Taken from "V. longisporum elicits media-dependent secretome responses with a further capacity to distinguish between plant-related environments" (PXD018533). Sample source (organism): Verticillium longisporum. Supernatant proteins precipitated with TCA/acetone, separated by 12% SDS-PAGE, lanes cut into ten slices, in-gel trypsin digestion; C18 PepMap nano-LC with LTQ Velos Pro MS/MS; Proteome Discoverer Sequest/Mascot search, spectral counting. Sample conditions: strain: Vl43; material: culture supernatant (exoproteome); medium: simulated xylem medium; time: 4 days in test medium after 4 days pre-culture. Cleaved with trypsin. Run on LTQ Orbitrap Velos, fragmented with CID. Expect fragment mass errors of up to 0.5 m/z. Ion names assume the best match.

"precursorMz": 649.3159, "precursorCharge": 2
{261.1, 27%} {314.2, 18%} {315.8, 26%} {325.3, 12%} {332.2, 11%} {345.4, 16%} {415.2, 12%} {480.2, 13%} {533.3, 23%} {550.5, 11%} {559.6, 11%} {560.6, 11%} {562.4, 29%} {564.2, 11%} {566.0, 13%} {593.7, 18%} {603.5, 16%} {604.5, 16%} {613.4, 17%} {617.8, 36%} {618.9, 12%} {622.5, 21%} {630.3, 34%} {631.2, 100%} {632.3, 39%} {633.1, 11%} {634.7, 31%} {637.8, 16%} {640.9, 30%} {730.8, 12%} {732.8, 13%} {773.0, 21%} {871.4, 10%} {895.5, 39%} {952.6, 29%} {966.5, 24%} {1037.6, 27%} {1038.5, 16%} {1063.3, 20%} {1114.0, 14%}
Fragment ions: 261.1 (b2); 314.2 (b3-H2O); 332.2 (b3); 603.5 (y4); 895.5 (y6); 966.5 (y7); 1037.6 (y8); 1038.5 (y8 iso1)
Suggested sequence: M[Oxidation]LAAYEWELR, secure
Precursor error: -0.0 ppm | Backbone bonds with an ion: 4 of 9 | Observed mass: 1296.617 Da | Residues whose order the peaks leave open: M1-L2, Y5-E6, W7-R10